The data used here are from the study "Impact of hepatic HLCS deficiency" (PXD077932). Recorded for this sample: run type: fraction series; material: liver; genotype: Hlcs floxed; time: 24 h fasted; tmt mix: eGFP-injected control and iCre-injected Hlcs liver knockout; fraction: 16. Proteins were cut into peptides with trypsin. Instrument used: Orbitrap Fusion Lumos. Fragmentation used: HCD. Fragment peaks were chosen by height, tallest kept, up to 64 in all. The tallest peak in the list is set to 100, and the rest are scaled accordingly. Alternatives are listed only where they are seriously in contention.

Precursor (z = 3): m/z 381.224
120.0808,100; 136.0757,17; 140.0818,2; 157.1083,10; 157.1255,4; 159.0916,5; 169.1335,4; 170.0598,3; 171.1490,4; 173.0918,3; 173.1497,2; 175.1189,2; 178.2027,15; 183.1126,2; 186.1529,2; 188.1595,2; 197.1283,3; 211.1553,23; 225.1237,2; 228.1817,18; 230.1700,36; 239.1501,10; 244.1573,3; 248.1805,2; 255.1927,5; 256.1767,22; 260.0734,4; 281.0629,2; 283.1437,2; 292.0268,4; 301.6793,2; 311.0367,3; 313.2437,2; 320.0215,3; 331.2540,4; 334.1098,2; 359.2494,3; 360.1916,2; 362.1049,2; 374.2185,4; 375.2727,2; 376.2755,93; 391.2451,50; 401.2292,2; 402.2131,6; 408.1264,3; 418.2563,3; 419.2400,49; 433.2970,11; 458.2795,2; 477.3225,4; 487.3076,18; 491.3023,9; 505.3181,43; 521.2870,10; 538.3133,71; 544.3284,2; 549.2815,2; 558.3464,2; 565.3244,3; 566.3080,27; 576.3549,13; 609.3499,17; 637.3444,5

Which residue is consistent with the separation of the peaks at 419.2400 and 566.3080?
The spacing comes out at 147.0680. That corresponds to phenylalanine (F), residue mass 147.0684.

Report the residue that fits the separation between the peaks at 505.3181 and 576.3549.
Spacing 71.0368 -> alanine (A), residue mass 71.0371.

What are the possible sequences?
RVYFAEK[+229.1629]
Match probability: 99%
Runners-up: none

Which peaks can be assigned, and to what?
376.2755 y1 +K[+229.1629], 505.3181 y2 +E, 576.3549 y3 +A, 256.1767 b2 +RV, 419.2400 b3 +Y, 566.3080 b4 +F, 637.3444 b5 +A, 359.2494 y1-NH3, 487.3076 y2-H2O, 244.1573 y2-H2O 2+, 558.3464 y3-H2O, 239.1501 b2-NH3, 120.0808 b2-NH3 2+, 401.2292 b3-H2O, 402.2131 b3-NH3, 549.2815 b4-NH3, 228.1817 a2, 391.2451 a3, 538.3133 a4, 609.3499 a5, 136.0757 immonium Y, 230.1700 whole tag

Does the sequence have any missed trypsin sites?
Cleavage did not occur after R1; the total is 1.

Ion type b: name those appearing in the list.
b2, b3, b4 and b5.

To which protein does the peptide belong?
Cysteine-rich protein 2 (Crip2, Q9DCT8), residues 132 to 138.